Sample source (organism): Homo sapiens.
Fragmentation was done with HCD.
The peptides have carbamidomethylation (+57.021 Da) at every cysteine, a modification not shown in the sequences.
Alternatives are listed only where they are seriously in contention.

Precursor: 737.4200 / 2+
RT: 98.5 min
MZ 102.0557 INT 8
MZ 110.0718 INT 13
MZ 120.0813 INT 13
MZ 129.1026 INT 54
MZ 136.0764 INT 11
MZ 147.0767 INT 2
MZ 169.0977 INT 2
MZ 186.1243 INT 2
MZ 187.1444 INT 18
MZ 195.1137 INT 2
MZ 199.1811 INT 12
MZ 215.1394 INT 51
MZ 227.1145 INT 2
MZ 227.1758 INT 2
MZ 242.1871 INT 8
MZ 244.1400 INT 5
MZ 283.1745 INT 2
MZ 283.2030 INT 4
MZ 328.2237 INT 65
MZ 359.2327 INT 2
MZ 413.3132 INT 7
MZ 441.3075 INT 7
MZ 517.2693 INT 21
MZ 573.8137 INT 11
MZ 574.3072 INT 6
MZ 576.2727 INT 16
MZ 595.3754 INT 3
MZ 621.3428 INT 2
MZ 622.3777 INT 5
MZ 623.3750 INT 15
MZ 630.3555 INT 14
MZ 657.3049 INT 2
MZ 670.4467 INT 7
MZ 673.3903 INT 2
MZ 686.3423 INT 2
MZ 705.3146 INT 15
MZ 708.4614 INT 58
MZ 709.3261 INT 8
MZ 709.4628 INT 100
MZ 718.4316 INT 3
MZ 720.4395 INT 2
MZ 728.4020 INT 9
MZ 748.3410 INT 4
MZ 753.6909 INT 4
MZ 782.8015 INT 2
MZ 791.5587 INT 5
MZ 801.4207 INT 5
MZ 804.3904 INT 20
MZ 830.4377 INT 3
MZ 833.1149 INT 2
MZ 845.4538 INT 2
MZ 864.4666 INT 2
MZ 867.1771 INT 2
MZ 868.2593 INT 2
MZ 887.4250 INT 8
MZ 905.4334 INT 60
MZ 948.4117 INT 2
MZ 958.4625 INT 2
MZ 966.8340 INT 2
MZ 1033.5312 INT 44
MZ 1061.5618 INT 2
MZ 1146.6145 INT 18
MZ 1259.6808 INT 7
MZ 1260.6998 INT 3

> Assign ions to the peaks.
328.2237 → b3
905.4334 → y8
215.1394 → b2
1033.5312 → y9
517.2693 → y9^2
804.3904 → y7
1146.6145 → y10
187.1444 → a2
576.2727 → y5
705.3146 → y6
630.3555 → y11^2
199.1811 → internal LL-28
573.8137 → y10^2
242.1871 → internal IK
887.4250 → y8-18
102.0557 → immonium E
670.4467 → b6
1259.6808 → y11
441.3075 → b4
413.3132 → a4
147.0767 → y1
227.1758 → internal LL
621.3428 → y11-18^2

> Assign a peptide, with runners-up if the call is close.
{"TLLIKTVETRDGQ": "secure"}

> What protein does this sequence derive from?
Vimentin (VIM, P08670), residues 441 to 453.

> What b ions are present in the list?
b2, b3, b4 and b6.